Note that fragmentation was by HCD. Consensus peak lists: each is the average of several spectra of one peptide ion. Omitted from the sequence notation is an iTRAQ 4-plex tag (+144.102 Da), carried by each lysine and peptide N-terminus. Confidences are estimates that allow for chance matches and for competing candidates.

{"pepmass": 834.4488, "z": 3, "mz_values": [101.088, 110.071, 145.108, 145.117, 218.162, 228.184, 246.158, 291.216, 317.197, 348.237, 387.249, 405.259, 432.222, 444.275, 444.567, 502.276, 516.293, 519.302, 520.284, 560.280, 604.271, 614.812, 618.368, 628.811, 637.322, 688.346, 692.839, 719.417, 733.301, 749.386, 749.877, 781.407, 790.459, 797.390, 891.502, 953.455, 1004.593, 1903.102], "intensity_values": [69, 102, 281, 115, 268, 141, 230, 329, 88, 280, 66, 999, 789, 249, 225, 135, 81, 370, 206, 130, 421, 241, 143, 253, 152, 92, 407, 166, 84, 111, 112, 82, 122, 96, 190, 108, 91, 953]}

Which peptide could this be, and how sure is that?
1) TADGDEGGKHQLITATVNGGK 99%

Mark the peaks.
* 110.071 = immonium H
* 145.108 = cleaved tag
* 218.162 = a(1)
* 246.158 = b(1)
* 291.216 = y(1)
* 317.197 = b(2)
* 348.237 = y(2)
* 387.249 = y(3)-H2O
* 405.259 = y(3)
* 432.222 = b(3)
* 502.276 = y(4)-NH3
* 516.293 = internal EGGK
* 519.302 = y(4)
* 560.280 = b(9)++
* 604.271 = b(5)
* 618.368 = y(5)
* 628.811 = b(10)++
* 692.839 = b(11)++
* 719.417 = y(6)
* 749.386 = b(12)++
* 749.877 = b(12)++ isotope
* 790.459 = y(7)
* 891.502 = y(8)
* 1004.593 = y(9)

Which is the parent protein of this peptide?
Oxygen-evolving enhancer protein 2-1, chloroplastic (PSBP1, Q42029), residues 212 to 232 (shared; other genes: 1).

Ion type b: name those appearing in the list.
b1, b2, b3, b5, b9, b10, b11 and b12.

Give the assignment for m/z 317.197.
m/z 317.197 is labelled b(2), which refers to the first 2 residues (TA), charge 1+.